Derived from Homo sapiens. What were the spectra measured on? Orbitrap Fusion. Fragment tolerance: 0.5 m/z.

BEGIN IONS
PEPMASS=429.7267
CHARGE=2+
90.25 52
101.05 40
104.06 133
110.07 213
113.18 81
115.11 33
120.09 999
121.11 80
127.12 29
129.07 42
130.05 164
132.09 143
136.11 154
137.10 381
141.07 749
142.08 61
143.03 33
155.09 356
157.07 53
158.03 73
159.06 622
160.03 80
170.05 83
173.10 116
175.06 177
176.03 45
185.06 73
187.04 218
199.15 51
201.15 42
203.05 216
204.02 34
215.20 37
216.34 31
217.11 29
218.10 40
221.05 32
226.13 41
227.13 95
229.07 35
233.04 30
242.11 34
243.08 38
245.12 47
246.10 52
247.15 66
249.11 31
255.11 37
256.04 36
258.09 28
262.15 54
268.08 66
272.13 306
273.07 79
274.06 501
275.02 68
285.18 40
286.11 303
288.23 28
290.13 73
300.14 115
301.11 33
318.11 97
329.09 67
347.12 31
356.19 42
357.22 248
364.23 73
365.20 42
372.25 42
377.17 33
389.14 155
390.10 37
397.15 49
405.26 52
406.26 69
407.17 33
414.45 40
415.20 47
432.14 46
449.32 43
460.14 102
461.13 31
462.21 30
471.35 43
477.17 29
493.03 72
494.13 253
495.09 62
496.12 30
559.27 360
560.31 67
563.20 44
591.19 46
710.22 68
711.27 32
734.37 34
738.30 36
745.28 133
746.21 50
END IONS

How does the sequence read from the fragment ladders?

The precursor m/z of 429.7267 at charge 2+ translates to a neutral mass of 857.439 Da.

Reading the y ions from the C-terminus, with water plus a proton (19.018) as the start:
y ion 155.09: +136.07 = an unresolved gap
y ion 286.11: +131.02 = M
y ion 357.22: +71.11 = A
y ion 559.27: +202.05 = a gap that may be A + M, or D + S, or T + T (this step gives no order)
y ion 745.28: +186.01 = W
From the final y ion to the full peptide (MH+): 113.17 = L/I

From these steps alone: LW<202.05>AM<136.07>. Mass does not tell L from I, so L stands for either.

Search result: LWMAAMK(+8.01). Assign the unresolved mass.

- MA: calculated 202.078, observed 202.05
- K(+8.01): calculated 136.109, observed 136.07
Peptide mass: 857.438 Da (calculated).

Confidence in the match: 98%
Matched peaks: 159.06 = Imm-W, 137.10 = y1-H2O, 559.27 = y5, 155.09 = y1, 272.13 = a2, 286.11 = y2, 357.22 = y3, 745.28 = y6, 104.06 = Imm-M, 300.14 = b2, 560.31 = y5 iso1, 746.21 = y6 iso1